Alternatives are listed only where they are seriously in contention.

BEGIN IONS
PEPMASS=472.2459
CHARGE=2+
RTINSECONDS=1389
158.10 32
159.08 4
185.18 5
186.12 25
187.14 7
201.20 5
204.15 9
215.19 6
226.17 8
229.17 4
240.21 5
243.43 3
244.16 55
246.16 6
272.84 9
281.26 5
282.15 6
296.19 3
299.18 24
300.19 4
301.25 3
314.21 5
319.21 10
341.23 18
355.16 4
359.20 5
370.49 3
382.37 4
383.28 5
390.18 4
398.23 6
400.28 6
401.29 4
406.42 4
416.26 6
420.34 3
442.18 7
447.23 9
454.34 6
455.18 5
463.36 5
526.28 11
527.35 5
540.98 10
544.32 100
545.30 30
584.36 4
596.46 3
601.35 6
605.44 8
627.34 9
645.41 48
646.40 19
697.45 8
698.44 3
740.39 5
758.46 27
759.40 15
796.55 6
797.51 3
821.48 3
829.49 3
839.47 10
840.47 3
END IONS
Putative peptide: NALTPGADGK - 99%
Matched intensity: 59% | Backbone bonds with an ion: 8 of 9 | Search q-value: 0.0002 | Measured neutral mass: 942.477 Da | Residues the ladder does not order: G9-K10
Fragment ions: y2 at 204.15 | y3 at 319.21 | y4 at 390.18 | y5 at 447.23 | y6 at 544.32 | y6++ at 272.84 | y7 at 645.41 | y8 at 758.46 | y9 at 829.49 | b2 at 186.12 | b3 at 299.18 | b4 at 400.28 | y6-H2O at 526.28 | y7-H2O at 627.34 | b3-H2O at 281.26 | b3-NH3 at 282.15 | b4-NH3 at 383.28 | a2 at 158.10 | y6 M+1 at 545.30 | y7 M+1 at 646.40 | y8 M+1 at 759.40

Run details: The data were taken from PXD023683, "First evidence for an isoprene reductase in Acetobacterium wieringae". The sample: organism: enrichment culture (Acetobacterium wieringae and Comamonas sp.); material: cells; medium: H2/bicarbonate minimal medium; treatment: no isoprene; time: 10 days. Enzymatic digestion was performed using trypsin. Run on Orbitrap Fusion Lumos, fragmented with HCD. Expect fragment mass errors of up to 0.5 m/z.